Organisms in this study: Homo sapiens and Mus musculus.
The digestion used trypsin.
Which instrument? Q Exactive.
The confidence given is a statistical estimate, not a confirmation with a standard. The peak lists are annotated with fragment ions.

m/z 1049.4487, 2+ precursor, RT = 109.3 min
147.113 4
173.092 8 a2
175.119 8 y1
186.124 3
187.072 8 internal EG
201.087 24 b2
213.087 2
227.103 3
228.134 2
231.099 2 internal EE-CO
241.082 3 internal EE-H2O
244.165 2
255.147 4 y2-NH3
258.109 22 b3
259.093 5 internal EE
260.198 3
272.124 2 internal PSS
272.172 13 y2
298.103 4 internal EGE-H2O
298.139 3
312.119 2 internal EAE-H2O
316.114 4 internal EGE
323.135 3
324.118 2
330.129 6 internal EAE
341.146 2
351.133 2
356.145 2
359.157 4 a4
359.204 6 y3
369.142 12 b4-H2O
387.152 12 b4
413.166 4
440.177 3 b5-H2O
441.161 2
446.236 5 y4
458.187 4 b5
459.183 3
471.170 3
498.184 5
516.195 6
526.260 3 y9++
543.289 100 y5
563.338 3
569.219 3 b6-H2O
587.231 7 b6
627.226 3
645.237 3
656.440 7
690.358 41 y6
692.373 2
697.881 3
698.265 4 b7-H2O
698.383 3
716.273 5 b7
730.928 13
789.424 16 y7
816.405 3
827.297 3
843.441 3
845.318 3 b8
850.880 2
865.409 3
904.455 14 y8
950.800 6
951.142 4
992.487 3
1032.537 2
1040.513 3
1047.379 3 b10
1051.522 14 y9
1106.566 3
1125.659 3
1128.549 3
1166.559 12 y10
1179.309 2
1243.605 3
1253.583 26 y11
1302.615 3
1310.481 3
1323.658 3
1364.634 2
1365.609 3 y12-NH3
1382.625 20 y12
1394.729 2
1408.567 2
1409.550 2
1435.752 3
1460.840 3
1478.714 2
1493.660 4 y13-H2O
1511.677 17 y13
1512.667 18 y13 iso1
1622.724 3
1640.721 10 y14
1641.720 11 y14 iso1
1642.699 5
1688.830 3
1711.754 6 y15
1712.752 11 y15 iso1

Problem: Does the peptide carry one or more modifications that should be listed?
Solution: Nope.

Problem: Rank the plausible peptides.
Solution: AEGEAEEESDFDVFPSSPR
Certainty: 99%